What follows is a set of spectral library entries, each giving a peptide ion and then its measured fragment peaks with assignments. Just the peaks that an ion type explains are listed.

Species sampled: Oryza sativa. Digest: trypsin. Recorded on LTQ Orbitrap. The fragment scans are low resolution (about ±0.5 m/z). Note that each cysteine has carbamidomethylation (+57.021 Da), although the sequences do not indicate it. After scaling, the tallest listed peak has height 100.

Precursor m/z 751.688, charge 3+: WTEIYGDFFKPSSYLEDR
288.17 3 b_2+
530.20 5 b_4+
547.98 9 y_9++
695.21 12 y_5+
696.35 3 y_5+ isotope
781.25 35 y_13++
862.50 44 y_14++
919.25 31 y_15++
966.53 25 y_8+
967.62 12 y_8+ isotope
974.71 9 y_16-H2O++ or y_16-NH3++
983.76 100 y_16++
1033.96 9 y_17++
1159.31 4 b_9+
Confidence: 99%

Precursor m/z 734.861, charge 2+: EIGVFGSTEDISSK
225.14 3 b_2-H2O+
321.23 11 y_3+
381.12 20 b_4-H2O+ or y_7-H2O++
399.19 5 b_4+
528.14 13 b_5-H2O+
529.27 1 b_5-H2O+ isotope
535.82 5 y_10++
546.27 6 b_5+
549.33 6 y_5+
585.15 9 y_11++ or b_6-H2O+
613.79 4 y_12++
678.42 12 y_6+
779.43 7 y_7+
866.54 13 y_8+
867.56 1 y_8+ isotope
905.44 4 y_9-H2O+
920.38 2 b_9+
923.41 60 y_9+
924.46 5 y_9+ isotope
1035.44 4 b_10+
1052.48 7 y_10-H2O+
1070.48 100 y_10+
1071.53 9 y_10+ isotope
1226.46 13 y_12+
Confidence: 99%

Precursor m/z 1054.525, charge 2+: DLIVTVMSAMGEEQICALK
491.27 68 y_4+
732.27 31 y_6+
772.23 16 b_7+
841.26 30 b_8-H2O+
861.35 45 y_7+
912.34 58 b_9-H2O+
930.28 19 b_9+
990.32 33 y_8+
1029.28 14 y_9-H2O+
1061.21 13 b_10+
1118.18 21 b_11+
1178.32 100 y_10+
1229.38 11 b_12-H2O+
1230.20 9 b_12-H2O+ isotope
1249.31 25 y_11+
1336.30 28 y_12+
1376.31 36 b_13+
1467.31 36 y_13+
1617.34 98 b_15+
1618.32 20 b_15+ isotope
1667.53 16 y_15+
Confidence: 99%

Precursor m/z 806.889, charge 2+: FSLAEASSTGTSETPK
244.18 7 y_2+
345.35 35 y_3+
391.28 4 a_4+
419.18 4 b_4+
454.16 10 y_9++
530.17 12 b_5-H2O+
548.09 15 b_5+
561.27 18 y_5+
601.08 14 b_6-H2O+
619.12 18 b_6+
662.30 20 y_6+
688.18 21 b_7-H2O+
689.99 11 y_14++
706.41 22 b_7+
719.36 61 y_7+
775.26 13 b_8-H2O+
793.04 12 b_8+
794.05 6 b_8+ isotope
820.43 8 y_8+
889.41 7 y_9-H2O+
907.29 63 y_9+
951.27 6 b_10+
976.45 11 y_10-H2O+
994.36 100 y_10+
1047.31 17 y_11-H2O+
1052.21 15 b_11+
1065.30 77 y_11+
1121.47 8 b_12-H2O+
1194.33 47 y_12+
1265.45 20 y_13+
1268.29 54 b_13+
1369.53 39 b_14+
Confidence: 99%

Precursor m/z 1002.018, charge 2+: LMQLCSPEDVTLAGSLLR
486.45 4 b_4+
488.40 8 y_4+
527.52 6 y_5-H2O+
545.44 30 y_5+
616.57 25 y_6+
646.24 11 b_5+
716.33 7 b_6-NH3+
729.47 7 y_7+
733.40 11 b_6+
830.61 35 y_8+
879.92 20 y_16++
929.66 12 y_9+
941.52 4 b_8-H2O+
1173.34 24 b_10+
1270.75 100 y_12+
1357.82 72 y_13+
1387.48 17 b_12+
1458.61 25 b_13+
1515.93 8 b_14+
1517.10 5 b_14+ isotope
1517.81 19 y_14+
1630.62 11 y_15+
1828.77 13 b_17+
Confidence: 99%